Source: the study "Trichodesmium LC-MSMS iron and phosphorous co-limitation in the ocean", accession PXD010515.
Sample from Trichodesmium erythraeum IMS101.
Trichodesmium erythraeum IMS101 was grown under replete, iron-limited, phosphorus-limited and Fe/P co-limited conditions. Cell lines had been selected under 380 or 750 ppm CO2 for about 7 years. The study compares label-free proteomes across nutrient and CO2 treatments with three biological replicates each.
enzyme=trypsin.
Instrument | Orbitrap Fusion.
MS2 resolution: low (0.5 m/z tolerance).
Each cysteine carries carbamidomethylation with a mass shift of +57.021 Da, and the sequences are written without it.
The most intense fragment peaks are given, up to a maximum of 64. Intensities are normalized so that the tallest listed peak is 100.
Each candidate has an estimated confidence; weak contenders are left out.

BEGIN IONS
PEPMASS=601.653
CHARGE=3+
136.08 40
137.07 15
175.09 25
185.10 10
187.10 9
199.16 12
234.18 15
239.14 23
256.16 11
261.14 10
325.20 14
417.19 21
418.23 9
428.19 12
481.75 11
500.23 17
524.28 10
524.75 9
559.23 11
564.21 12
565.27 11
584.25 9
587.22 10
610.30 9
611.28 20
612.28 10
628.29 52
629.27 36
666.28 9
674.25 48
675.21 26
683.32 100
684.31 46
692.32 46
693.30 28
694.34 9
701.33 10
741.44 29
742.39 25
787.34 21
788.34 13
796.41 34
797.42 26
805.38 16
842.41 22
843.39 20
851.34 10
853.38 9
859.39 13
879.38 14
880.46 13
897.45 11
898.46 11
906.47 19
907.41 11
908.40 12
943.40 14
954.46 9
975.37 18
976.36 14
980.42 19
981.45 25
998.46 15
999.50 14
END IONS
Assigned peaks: y1 +R (175.09), y3 +LE (417.19), y4 +M[Oxidation] (564.21), y5 +Q (692.32), y6 +I (805.38), y7 +T (906.47), b2 +VR (256.16), b6 (683.32), b7 +L (796.41), b8 +T (897.45), b9 +T (998.46), b9^2 (500.23), b2-NH3 (239.14), b6-NH3 (666.28), a3 (325.20), b6 13C (684.31), y7 13C (907.41)
Best hit: VRPQSDLTTIQM[Oxidation]LER
Posterior probability: 99%
Calculated mass: 1801.9356 Da | Bonds covered: 9 of 14 | Organism: Trichodesmium erythraeum | Order taken from the database: V1-R2, P3-D6, L13-E14